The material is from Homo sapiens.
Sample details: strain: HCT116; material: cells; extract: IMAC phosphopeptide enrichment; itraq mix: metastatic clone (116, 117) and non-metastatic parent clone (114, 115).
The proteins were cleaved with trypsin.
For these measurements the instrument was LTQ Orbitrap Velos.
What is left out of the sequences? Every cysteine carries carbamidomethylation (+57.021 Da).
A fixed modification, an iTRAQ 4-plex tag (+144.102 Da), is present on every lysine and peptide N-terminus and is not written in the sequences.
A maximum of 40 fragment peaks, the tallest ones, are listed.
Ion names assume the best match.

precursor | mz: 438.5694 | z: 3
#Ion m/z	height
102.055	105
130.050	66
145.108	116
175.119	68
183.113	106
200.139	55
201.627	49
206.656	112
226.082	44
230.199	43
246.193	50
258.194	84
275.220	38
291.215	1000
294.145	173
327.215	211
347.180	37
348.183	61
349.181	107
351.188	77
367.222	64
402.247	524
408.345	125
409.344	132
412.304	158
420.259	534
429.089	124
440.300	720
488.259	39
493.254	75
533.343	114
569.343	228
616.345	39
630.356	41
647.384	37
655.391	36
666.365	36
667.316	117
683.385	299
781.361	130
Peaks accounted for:
291.215 y1 +K
420.259 y2 +E
533.343 y3 +L
647.384 y4 +N
258.194 b1 +L
667.316 b4 +S(+79.97)LE
781.361 b5 +N
402.247 y2-H2O
201.627 y2-H2O++
630.356 y4-NH3
327.215 b2-H3PO4
440.300 b3-H3PO4
569.343 b4-H3PO4
683.385 b5-H3PO4
230.199 a1
102.055 Imm-E
145.108 cleaved tag
Candidate: LS(+79.97)LENLEK
Assignment confidence: firm, 99%
Elemental formula: C49[13C]6H97N12[15N]2O20P | Theoretical neutral mass: 1312.6883 Da | Explained intensity: 70% | Bond coverage: 5 of 7 | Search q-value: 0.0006 | Precursor neutral mass: 1312.686 Da | Residues the ladder does not order: S2-E4